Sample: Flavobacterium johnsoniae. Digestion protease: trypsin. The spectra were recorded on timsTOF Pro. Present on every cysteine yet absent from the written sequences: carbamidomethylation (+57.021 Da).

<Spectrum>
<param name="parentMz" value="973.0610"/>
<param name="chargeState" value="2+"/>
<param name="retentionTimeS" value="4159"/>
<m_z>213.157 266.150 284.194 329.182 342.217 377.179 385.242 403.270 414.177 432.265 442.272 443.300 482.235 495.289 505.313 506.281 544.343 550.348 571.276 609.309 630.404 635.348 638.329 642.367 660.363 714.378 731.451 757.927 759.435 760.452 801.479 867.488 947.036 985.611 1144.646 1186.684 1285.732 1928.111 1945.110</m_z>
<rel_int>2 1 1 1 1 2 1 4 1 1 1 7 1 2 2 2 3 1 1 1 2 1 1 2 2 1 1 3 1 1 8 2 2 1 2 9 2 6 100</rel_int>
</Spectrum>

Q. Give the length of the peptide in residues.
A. Residue count: 19.

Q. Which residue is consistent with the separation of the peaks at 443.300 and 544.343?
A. For a gap of 101.043, the match is threonine (T), with residue mass 101.048.

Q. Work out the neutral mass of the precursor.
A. First m/z − 1.00728, then × 2: 1944.107 Da.

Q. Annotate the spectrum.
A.
ion	m/z
y4	443.300
y5 +T	544.343
y8 +GTV	801.479
y10 +AL	985.611
y12 +SN	1186.684
y13 +V	1285.732
y15(2+) +TQ	757.927
b2 +LV	213.157
b3 +A	284.194
b6 +FTQ	660.363
b7 +V	759.435
b11	1144.646
b6-H2O	642.367
precursor	1945.110
int. TQV	329.182
int. FTQ	377.179

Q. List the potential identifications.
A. LVAFTQVSNALGTVTPAKK (99%)